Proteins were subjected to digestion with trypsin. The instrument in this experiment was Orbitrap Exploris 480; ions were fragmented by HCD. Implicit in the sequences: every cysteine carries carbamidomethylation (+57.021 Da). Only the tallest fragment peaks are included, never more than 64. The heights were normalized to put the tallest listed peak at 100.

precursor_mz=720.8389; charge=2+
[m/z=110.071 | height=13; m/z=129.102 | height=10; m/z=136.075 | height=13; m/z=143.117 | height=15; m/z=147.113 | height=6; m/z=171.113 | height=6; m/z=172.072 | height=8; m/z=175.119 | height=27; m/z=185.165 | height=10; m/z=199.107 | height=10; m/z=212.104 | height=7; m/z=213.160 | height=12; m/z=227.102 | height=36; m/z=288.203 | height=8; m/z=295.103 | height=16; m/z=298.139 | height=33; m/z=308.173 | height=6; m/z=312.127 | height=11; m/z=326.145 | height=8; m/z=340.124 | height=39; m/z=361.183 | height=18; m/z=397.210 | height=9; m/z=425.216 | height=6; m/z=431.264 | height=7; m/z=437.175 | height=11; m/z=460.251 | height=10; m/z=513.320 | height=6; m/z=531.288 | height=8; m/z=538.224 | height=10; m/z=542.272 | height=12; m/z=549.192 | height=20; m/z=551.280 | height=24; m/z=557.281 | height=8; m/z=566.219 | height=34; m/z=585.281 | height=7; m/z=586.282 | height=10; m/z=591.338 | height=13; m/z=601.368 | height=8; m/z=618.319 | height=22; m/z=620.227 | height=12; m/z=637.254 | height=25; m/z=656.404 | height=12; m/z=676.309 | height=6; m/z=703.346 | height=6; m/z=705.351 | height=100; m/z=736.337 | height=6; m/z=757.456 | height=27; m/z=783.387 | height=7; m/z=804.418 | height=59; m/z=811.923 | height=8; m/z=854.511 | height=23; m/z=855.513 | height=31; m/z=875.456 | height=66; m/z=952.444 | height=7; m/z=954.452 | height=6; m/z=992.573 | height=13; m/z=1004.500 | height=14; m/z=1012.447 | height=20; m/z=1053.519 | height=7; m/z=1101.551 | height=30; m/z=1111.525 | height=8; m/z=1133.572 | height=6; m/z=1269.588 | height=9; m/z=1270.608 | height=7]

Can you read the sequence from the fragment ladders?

Converting the precursor at m/z 720.8389 (2+) to neutral mass gives 1439.663 Da.

y series, read from the C-terminus, starting from water plus a proton (19.018):
y1 175.119: +156.101 = R
y? 361.183: +186.064 = possibly W, or A + D, or E + G (order not shown)
y? 460.251: +99.068 = V
y? 531.288: +71.037 = A
y? 618.319: +87.031 = S
y? 705.351: +87.032 = S
y? 804.418: +99.067 = V
y? 875.456: +71.038 = A
y? 1004.500: +129.044 = E
y? 1101.551: +97.051 = P
From the final y ion to the whole peptide (MH+): 339.12 = a stretch of undetermined residues

The b ions, taken from the N-terminus, build up from a proton (1.007):
b? 340.124: +339.117 = a stretch of undetermined residues
b? 437.175: +97.051 = P
b? 566.219: +129.044 = E
b? 637.254: +71.035 = A

Partial sequence: (339.117 Da)PEAVSSAV(186.064 Da)R.

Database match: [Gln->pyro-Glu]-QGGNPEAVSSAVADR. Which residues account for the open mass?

- [Gln->pyro-Glu]-QGGN: calculated 339.118, observed 339.117
- AD: calculated 186.064, observed 186.064
Calculated mass 1439.664 Da; observed 1439.663 Da.

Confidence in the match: high, 99%
Peak identities: [(175.12, "y1 +R"), (361.18, "y3 +AD"), (460.25, "y4 +V"), (531.29, "y5 +A"), (618.32, "y6 +S"), (705.35, "y7 +S"), (804.42, "y8 +V"), (875.46, "y9 +A"), (1004.50, "y10 +E"), (1101.55, "y11 +P"), (551.28, "y11++"), (340.12, "b4"), (437.18, "b5 +P"), (566.22, "b6 +E"), (637.25, "b7 +A"), (542.27, "y11-H2O++"), (549.19, "b6-NH3"), (620.23, "b7-NH3"), (312.13, "a4"), (538.22, "a6"), (143.12, "internal AV-CO"), (171.11, "internal AV"), (172.07, "internal GN"), (199.11, "internal PE-CO"), (212.10, "internal NP"), (227.10, "internal PE"), (298.14, "internal PEA"), (326.15, "internal GGNP"), (397.21, "internal PEAV")]